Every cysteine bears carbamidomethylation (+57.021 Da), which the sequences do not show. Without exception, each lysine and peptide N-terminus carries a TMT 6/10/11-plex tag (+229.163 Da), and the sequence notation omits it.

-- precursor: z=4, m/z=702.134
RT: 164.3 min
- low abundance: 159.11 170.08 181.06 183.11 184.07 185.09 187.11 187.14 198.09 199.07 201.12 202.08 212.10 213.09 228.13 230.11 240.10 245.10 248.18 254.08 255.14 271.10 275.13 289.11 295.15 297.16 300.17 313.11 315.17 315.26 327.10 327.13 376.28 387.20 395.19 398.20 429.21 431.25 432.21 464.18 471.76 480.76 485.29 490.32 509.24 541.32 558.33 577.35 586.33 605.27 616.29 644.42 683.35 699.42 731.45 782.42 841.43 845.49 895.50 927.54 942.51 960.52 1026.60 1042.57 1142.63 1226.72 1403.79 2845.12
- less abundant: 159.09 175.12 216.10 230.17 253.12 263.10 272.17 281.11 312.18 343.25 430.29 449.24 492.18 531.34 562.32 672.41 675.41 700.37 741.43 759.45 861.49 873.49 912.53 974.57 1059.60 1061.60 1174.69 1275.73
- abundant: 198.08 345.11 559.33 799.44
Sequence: LSELSNSQQSVQTLSLWLIHHR [high, 99%]
Mods: only the fixed ones | Molecular formula: C121[13C]4H202N35[15N]O37 | Matched intensity: 44% | Bonds covered: 18 of 21 | Precursor neutral mass: 2804.507 Da | Order not shown by the fragments: Q8-V11
Ions assigned:
159.09	Imm-W
175.12	y_1
230.17	cleaved tag
271.10	int SNS-H2O
289.11	int SNS
295.15	y_2-NH3
297.16	int LSN-H2O
312.18	y_2
315.17	int LSN
315.26	a_1
343.25	b_1
387.20	int SLW
430.29	b_2
431.25	y_6^2
432.21	y_3-NH3
449.24	y_3
531.34	a_3
541.32	b_3-H2O
559.33	b_3
562.32	y_4
644.42	a_4
672.41	b_4
675.41	y_5
731.45	a_5
741.43	b_5-H2O
759.45	b_5
845.49	a_6
861.49	y_6
873.49	b_6
942.51	b_7-H2O
960.52	b_7
974.57	y_7
1061.60	y_8
1174.69	y_9
1275.73	y_10
1403.79	y_11

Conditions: In terms of species, the sample is from Homo sapiens. Sample details: material: lung tissue; clinical group: never-smoker lung adenocarcinoma without EGFR or ALK alteration; extract: tryptic peptides, high-pH reversed-phase fraction, global proteome; fraction: 20. Proteins were subjected to digestion with trypsin. Spectra from Q Exactive, fragmentation method HCD.